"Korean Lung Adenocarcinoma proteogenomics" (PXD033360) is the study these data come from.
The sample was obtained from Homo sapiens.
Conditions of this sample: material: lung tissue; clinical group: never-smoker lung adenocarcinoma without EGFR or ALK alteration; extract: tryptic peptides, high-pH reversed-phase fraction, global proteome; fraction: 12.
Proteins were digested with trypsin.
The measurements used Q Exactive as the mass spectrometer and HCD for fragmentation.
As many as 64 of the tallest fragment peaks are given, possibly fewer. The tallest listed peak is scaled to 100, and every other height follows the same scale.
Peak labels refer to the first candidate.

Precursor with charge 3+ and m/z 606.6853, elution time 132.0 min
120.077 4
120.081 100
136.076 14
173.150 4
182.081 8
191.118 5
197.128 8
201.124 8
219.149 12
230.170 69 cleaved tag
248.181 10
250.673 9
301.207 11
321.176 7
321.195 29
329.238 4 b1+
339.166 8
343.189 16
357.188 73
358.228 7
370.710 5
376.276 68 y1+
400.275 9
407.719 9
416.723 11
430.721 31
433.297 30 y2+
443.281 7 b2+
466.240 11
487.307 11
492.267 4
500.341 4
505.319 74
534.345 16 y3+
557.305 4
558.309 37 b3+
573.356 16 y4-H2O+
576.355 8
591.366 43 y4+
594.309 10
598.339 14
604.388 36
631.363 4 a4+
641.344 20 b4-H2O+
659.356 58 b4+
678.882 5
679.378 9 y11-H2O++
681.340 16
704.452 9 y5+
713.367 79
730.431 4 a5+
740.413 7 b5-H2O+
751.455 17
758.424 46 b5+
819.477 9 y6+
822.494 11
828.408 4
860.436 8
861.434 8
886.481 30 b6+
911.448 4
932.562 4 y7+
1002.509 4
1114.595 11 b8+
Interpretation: [TMT6plex]-VNDTVQIDLGTGK[TMT6plex] - 0.99
PTMs: a TMT 6/10/11-plex tag on the N-terminus and a TMT 6/10/11-plex tag on K13; Chemical formula: C73[13C]8H138N18[15N]2O26; Theoretical neutral mass: 1817.0300 Da; Precursor mass error: +2.2 ppm; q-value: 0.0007; Observed mass: 1817.034 Da